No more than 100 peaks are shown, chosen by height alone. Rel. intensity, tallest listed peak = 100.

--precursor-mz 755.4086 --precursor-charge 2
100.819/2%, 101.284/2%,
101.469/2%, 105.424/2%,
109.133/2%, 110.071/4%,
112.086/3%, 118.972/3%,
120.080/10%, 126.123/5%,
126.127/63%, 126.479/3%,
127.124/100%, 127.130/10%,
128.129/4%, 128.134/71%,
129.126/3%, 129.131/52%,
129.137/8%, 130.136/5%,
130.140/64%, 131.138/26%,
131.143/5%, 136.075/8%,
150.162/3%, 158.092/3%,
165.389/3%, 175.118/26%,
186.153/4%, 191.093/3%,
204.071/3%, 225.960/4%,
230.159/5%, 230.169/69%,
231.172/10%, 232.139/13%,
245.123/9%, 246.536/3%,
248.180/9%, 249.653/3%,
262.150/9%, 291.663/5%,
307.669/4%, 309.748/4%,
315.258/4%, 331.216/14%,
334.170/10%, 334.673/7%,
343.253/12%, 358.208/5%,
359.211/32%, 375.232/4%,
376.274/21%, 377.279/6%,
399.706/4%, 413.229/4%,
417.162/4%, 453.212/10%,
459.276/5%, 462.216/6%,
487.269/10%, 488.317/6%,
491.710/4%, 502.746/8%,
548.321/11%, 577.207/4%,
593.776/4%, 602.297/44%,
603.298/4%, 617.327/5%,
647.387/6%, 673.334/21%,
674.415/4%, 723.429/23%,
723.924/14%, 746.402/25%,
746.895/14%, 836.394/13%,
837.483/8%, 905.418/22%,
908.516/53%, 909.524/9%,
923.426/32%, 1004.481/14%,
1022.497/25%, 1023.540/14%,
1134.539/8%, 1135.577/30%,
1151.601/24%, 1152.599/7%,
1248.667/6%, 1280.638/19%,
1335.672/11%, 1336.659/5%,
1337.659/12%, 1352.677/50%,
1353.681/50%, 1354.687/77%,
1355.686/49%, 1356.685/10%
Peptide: (tmt)-EQDAYSVLISR
ID confidence: confident, 99%
Alternative assignments: none found
Modified residues: a TMT 6/10/11-plex tag on the N-terminus; Chemical formula: C63[13C]4H109N16[15N]O22; Bonds covered: 10 of 10; Taxon: Felis catus; Measured neutral mass: 1508.803 Da; Order taken from the database: none
Peak assignments: 112.086 [Imm-R-NH3], 126.123 [tag reporter], 126.127 [tag reporter], 127.124 [tag reporter], 127.130 [tag reporter], 128.129 [tag reporter], 128.134 [tag reporter], 129.126 [tag reporter], 129.131 [tag reporter], 129.137 [tag reporter], 130.136 [tag reporter], 130.140 [tag reporter], 131.138 [tag reporter], 131.143 [tag reporter], 136.075 [Imm-Y], 158.092 [y1-NH3], 175.118 [y1], 230.169 [cleaved tag], 231.172 [cleaved tag isotope], 245.123 [y2-NH3], 262.150 [y2], 331.216 [a1], 358.208 [y3-NH3], 359.211 [b1], 375.232 [y3], 459.276 [a2], 487.269 [b2], 488.317 [y4], 602.297 [b3], 603.298 [b3 isotope], 673.334 [b4], 674.415 [y6], 746.402 [precursor-H2O++], 836.394 [b5], 837.483 [y7], 905.418 [b6-H2O], 908.516 [y8], 909.524 [y8 isotope], 923.426 [b6], 1004.481 [b7-H2O], 1022.497 [b7], 1023.540 [y9], 1135.577 [b8], 1151.601 [y10], 1152.599 [y10 isotope], 1248.667 [b9]

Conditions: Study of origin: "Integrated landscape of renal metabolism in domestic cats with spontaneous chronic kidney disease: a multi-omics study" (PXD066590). In terms of species, the sample is from Felis catus. Sample conditions: material: kidney cortex. Protein cleavage by trypsin. Instrument for these spectra: Orbitrap Fusion Lumos.